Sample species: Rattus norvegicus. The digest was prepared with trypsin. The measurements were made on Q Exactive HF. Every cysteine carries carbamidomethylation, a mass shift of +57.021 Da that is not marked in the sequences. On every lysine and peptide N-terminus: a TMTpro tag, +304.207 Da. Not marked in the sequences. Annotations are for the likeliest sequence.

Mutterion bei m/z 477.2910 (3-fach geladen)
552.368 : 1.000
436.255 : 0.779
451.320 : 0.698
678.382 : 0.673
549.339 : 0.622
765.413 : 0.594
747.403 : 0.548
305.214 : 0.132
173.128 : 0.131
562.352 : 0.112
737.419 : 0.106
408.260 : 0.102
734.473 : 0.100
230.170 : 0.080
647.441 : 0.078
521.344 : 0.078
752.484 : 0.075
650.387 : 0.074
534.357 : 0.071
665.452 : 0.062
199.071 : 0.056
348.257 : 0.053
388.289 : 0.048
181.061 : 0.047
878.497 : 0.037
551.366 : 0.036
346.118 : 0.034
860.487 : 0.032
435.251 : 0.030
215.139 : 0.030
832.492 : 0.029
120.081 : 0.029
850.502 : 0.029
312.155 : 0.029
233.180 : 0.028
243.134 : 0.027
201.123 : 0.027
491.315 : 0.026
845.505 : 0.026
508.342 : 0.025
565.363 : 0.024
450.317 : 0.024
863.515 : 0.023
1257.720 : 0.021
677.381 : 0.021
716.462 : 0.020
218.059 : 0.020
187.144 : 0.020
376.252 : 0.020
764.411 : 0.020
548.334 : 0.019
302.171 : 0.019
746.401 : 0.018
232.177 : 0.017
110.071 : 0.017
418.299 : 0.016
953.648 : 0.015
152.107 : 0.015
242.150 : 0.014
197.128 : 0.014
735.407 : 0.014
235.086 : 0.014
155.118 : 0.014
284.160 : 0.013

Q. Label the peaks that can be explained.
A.
- 451.320: y1
- 552.368: y2
- 665.452: y3
- 752.484: y4
- 436.255: b1
- 549.339: b2
- 678.382: b3
- 765.413: b4
- 878.497: b5
- 534.357: y2-H2O
- 647.441: y3-H2O
- 734.473: y4-H2O
- 863.515: y5-H2O
- 747.403: b4-H2O
- 860.487: b5-H2O
- 408.260: a1
- 521.344: a2
- 650.387: a3
- 737.419: a4
- 850.502: a5
- 173.128: internal SL-CO
- 187.144: internal LT-CO
- 197.128: internal LT-H2O
- 201.123: internal SL
- 215.139: internal LT
- 243.134: internal IE
- 284.160: internal SLT-H2O
- 302.171: internal SLT
- 305.214: intact tag

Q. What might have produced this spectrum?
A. MIESLTK (99%)

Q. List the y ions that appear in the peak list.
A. y1, y2, y3 and y4.

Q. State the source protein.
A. RuvB-like helicase (Ruvbl2, A0A8I6AAZ0), residues 175 to 181.

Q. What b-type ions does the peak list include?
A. b1, b2, b3, b4 and b5.

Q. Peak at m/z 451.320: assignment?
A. The signal at m/z 451.320 is annotated y1: the last residue (K), charge 1+.